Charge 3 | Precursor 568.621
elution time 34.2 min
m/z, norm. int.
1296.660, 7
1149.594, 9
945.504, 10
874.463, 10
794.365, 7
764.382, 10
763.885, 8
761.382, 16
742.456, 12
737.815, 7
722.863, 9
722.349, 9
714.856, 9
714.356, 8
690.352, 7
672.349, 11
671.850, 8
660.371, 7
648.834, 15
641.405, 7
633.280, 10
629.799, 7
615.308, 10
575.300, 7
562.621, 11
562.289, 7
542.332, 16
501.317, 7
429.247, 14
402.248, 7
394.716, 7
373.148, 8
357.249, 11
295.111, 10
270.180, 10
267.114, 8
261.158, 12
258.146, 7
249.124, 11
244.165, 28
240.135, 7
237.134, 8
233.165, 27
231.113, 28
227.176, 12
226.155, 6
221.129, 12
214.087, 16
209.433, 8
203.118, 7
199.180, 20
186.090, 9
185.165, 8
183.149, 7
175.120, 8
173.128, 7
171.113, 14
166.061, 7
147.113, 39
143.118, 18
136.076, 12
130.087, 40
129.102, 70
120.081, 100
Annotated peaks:
m/z 147.11: y_1 +K
m/z 633.28: y_5
m/z 761.38: y_6 +K
m/z 874.46: y_7 +L
m/z 945.50: y_8 +A
m/z 1149.59: y_10 +GF
m/z 575.30: y_10²⁺
m/z 1296.66: y_11 +F
m/z 648.83: y_11²⁺
m/z 261.16: b_2 +IF
m/z 722.35: b_12²⁺
m/z 129.10: y_1-H2O
m/z 130.09: y_1-NH3
m/z 233.17: a_2
m/z 562.62: prec-H2O³⁺
m/z 120.08: imm. F
Peptide: IFM(ox)FGFALKDEQNK [99%]
PTMs: oxidation on M3 | Elemental formula: C79H118N18O22S | Share of listed intensity explained: 44% | Bond coverage: 9 of 13 | Source protein: Alpha-1-acid glycoprotein (LOC103680130, A0A384DLK6)

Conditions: The sample was sourced from Ursus arctos arctos. Sample details: material: blood plasma (EDTA); extract: 50K MWCO filter permeate. The protein sample was treated with trypsin for digestion. Instrument: Q Exactive HF (fragmentation by HCD).